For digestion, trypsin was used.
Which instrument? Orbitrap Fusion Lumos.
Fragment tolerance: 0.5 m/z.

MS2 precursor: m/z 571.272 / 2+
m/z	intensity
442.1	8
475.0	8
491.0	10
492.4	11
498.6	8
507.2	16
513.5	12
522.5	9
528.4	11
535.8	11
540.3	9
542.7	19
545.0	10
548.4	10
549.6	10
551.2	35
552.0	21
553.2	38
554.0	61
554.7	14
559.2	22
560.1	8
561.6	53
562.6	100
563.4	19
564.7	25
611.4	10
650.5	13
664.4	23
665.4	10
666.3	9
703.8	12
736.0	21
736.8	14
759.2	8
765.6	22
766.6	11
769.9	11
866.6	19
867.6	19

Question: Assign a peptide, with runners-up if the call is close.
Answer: AGFTTTASEEK 99%

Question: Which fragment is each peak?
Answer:
492.4 y4
563.4 y5
664.4 y6
765.6 y7
535.8 y10(2+)
650.5 b7
866.6 y8 or b9
562.6 p-H2O(2+)
665.4 y6 M+1
766.6 y7 M+1

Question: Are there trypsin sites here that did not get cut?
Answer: It has none.